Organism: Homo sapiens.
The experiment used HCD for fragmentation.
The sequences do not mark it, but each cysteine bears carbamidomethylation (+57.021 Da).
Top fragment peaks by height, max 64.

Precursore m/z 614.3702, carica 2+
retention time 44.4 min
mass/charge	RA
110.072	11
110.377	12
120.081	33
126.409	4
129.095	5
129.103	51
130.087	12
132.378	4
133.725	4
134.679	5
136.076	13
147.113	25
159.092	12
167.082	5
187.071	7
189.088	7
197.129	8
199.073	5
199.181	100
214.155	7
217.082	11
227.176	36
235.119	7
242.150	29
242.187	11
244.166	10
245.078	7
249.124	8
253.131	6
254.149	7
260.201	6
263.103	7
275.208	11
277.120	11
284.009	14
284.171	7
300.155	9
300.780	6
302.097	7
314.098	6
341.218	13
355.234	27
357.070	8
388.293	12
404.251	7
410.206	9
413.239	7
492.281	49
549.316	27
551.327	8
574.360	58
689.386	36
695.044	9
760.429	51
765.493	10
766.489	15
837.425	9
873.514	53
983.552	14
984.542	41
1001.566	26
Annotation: y1 at 147.113, y2 at 275.208, y3 at 388.293, y5 at 574.360, y6 at 689.386, y7 at 760.429, y8 at 873.514, y9 at 1001.566, b2 at 227.176, b3 at 355.234, y1-H2O at 129.103, y1-NH3 at 130.087, y9-H2O at 983.552, y9-NH3 at 984.542, y9-H2O^2 at 492.281, y10-NH3^2 at 549.316, a2 at 199.181, internal-AN[+0.9840] at 187.071, internal-IQ-CO at 214.155, internal-IQ at 242.150, internal-LK at 242.187, internal-LAN[+0.9840] at 300.155, internal-N[+0.9840]GE at 302.097
Candidate sequences: {"IIQLAN[+0.9840]GELKK": "very high, 99%"}
Modified residues: deamidation on N6
Theoretical neutral mass: 1226.7234 Da
Precursor error: +2.0 ppm
Protein match: Ataxin-1 (ATXN1, P54253)
Position in protein: 579-589
Species: Homo sapiens
Order taken from the database: G7-E8